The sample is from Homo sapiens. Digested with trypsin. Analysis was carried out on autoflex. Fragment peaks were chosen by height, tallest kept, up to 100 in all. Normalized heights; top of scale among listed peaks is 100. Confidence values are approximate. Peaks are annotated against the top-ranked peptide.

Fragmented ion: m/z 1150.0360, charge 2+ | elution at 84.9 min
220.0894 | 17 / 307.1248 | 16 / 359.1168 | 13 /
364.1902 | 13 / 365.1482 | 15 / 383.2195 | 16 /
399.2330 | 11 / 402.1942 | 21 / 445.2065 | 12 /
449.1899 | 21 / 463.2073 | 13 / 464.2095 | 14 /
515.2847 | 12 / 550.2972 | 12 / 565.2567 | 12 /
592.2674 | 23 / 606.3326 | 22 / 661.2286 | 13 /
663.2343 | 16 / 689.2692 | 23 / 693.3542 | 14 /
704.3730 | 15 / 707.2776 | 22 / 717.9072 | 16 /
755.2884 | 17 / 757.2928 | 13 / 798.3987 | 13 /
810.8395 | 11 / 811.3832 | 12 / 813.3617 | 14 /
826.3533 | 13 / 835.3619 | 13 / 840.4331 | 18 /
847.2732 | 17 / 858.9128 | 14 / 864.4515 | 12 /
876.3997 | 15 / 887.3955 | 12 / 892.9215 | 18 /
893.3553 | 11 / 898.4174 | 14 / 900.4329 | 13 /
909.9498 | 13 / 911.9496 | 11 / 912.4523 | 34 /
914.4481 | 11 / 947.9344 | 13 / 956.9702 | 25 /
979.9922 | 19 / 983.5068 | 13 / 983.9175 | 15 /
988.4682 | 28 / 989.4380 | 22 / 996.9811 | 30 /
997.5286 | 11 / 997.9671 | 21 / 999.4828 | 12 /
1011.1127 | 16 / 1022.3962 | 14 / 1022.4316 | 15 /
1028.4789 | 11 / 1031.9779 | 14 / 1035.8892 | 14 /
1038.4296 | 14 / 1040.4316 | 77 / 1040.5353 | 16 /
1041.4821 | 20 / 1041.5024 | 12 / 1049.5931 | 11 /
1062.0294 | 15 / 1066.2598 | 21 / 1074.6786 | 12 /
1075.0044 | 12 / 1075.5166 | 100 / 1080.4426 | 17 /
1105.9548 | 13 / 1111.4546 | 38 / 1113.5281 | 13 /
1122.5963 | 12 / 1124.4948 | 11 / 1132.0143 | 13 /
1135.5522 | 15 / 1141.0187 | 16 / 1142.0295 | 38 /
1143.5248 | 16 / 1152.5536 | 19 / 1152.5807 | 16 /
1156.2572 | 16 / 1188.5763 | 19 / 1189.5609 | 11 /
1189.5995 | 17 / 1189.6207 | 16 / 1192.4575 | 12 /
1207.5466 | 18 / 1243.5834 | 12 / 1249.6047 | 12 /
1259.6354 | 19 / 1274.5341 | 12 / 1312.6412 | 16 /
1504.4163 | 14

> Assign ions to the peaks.
220.0894 y2
307.1248 y3
402.1942 y4-H2O
445.2065 b4-H2O
592.2674 b5
689.2692 b6-H2O
707.2776 b6
798.3987 y7
876.3997 b14 2+
912.4523 y8
988.4682 b16-NH3 2+
996.9811 b16 2+
1022.4316 b8-H2O
1031.9779 b17-NH3 2+
1040.4316 b8
1075.0044 b18-H2O 2+
1075.5166 y9
1111.4546 b9
1141.0187 precursor-H2O 2+
1259.6354 y11

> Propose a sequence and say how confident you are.
FDTVEDFWALYNHIQLSSN
Confidence: almost certain, 99%